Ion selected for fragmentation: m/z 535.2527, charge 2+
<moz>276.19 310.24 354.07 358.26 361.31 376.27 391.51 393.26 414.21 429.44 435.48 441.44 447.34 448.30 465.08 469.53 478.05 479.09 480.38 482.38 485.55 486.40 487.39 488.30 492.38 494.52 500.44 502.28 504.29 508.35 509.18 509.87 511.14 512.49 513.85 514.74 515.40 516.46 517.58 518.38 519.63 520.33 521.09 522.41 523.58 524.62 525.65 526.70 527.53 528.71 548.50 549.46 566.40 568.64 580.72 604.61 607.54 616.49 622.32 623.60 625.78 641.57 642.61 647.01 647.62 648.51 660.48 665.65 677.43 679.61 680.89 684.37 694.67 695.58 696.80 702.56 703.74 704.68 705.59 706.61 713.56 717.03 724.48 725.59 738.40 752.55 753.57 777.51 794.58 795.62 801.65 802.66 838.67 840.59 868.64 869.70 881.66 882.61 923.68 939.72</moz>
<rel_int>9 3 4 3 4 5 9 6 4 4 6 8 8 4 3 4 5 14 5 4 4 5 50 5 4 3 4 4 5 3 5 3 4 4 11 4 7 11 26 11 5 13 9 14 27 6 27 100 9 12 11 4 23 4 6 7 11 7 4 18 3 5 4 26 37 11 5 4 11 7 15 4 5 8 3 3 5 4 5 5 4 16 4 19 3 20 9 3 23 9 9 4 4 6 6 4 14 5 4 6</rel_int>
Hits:
  GMEGFTTAQK (0.99)
Modified residues: none; Molecular formula: C45H72N12O16S; Precursor mass error: -0.1 ppm; Precursor neutral mass: 1068.491 Da; Order not fixed by the main ion series: G1-M2, A8-K10
Fragment ions:
y4-H2O	429.44
y8(2+)	441.44
y4	447.34
b5	522.41
p-H2O(2+)	526.70
y5	548.50
y5 iso1	549.46
y6	695.58
b7	724.48
y7	752.55
y7 iso1	753.57
b8-H2O	777.51
y8	881.66
y8 iso1	882.61

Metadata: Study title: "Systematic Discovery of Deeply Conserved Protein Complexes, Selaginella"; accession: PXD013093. This sample is of Selaginella moellendorffii origin. The sample: run type: fraction series; material: green tissue; extract: native protein extract, size exclusion chromatography; fraction: SEC fraction 23. The sample was digested using trypsin. Acquisition instrument: Orbitrap Fusion Lumos. Low-resolution MS/MS; allow 0.5 m/z on fragment masses.